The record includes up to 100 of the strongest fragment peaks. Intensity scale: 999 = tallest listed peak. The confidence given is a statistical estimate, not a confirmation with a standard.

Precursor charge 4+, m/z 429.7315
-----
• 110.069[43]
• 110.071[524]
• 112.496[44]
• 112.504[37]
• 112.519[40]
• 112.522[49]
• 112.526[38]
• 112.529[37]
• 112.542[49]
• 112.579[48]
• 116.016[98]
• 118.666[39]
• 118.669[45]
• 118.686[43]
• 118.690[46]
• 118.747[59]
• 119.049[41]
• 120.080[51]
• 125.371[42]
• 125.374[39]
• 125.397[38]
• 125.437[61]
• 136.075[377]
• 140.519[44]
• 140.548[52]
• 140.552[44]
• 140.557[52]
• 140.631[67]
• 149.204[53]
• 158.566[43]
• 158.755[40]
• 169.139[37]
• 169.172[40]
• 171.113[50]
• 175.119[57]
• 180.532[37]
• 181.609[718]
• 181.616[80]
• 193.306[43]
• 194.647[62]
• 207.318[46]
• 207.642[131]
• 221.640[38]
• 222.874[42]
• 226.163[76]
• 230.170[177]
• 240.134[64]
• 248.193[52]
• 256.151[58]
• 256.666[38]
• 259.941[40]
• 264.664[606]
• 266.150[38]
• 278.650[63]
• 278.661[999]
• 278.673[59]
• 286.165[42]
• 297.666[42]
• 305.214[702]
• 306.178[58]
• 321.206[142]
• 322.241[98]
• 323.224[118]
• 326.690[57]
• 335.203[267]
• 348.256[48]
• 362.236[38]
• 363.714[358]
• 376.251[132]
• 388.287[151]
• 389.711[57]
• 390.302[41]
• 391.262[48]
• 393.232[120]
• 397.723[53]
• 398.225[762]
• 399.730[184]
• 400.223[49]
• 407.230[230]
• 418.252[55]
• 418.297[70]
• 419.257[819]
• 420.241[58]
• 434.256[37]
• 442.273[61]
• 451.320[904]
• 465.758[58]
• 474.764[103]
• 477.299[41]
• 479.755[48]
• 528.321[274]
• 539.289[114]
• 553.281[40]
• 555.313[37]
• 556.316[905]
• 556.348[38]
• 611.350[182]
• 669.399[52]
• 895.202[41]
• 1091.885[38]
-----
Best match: [+304.2071]-NHLGSYEC[+57.0215]K[+304.2071] [99%]
Calculated monoisotopic mass: 1714.8958 Da | Precursor error: +0.6 ppm | Explained intensity: 58% | Bonds covered: 7 of 8 | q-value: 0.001 | Protein: Splicing factor 3A subunit 2 (SF3A2, Q15428) | Protein's organism: Homo sapiens | Precursor neutral mass: 1714.897 Da
Matched peaks: 451.320 (y1+), 226.163 (y1++), 611.350 (y2+), 306.178 (y2++), 419.257 (b1+), 556.316 (b2+), 278.661 (b2++), 669.399 (b3+), 335.203 (b3++), 363.714 (b4++), 407.230 (b5++), 553.281 (b7++), 297.666 (y2-NH3++), 539.289 (b2-NH3+), 326.690 (b3-NH3++), 398.225 (b5-H2O++), 479.755 (b6-H2O++), 391.262 (a1+), 528.321 (a2+), 171.113 (int LG), 110.071 (immonium H), 136.075 (immonium Y), 305.214 (cleaved tag)

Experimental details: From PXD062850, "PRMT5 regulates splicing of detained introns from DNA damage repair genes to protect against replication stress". The sample was taken from Homo sapiens. Sample details: material: Merkel cell carcinoma cells. The proteins had been digested by trypsin. The spectra come from Orbitrap Eclipse, and fragmentation was by HCD.